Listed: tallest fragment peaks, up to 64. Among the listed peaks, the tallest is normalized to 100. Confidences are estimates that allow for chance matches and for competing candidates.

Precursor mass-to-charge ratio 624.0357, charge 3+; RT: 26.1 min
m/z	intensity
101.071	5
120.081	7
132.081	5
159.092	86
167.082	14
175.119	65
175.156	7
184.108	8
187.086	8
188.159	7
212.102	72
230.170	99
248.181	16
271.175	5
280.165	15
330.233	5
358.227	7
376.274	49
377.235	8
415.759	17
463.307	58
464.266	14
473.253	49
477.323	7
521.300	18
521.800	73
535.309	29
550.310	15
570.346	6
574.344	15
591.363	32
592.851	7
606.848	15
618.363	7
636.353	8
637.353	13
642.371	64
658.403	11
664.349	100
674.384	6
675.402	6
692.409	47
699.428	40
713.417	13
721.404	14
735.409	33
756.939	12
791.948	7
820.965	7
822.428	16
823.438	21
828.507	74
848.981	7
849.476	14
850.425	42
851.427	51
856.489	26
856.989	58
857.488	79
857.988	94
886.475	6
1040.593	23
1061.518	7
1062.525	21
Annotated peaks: 101.071 immonium Q | 159.092 immonium W | 175.119 y1 | 230.170 whole tag | 271.175 y2-NH3 | 330.233 a1 | 358.227 b1 | 415.759 b3^2 | 473.253 b2 | 521.800 b5^2 | 550.310 b6^2 | 570.346 y4-NH3 | 606.848 b7^2 | 618.363 prec-NH3^3 | 642.371 b8^2 | 658.403 y5 | 699.428 y10^2 | 735.409 b9^2 | 756.939 y11^2 | 791.948 b10^2 | 828.507 y7 | 1040.593 y9
Proposed peptides: {"(tmt)-QDK(tmt)PDGIAWILR": "firm"}
Mods: a TMT 6/10/11-plex tag on the N-terminus and a TMT 6/10/11-plex tag on K3
Calculated monoisotopic mass: 1869.0878 Da
Intensity explained: 41%
Bond coverage: 10 of 11
Protein: DUF1013 domain-containing protein (D0Y83_02775, A0A222ERF3)
Residues: 102-113
Order not fixed by the main ion series: P4-D5
Probably mixed in: (tmt)-FSAEWPNITQSK(tmt), 3+, precursor 622.68. Ions: 376.274 y1 | 463.307 y2 | 535.309 b3 | 591.363 y3 | 664.349 b4 | 692.409 y4 | 850.425 b5 | 1061.518 b7

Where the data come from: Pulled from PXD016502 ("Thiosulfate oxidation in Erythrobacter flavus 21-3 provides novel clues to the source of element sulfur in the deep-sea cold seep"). The biological material was derived from Qipengyuania flava. The sample: strain: 21-3; genome: CP032228; material: cells; genotype: wild type; medium: 2216E marine broth in artificial seawater. The enzyme used for digestion was trypsin. Fragment spectra were generated by HCD and measured on Q Exactive Plus.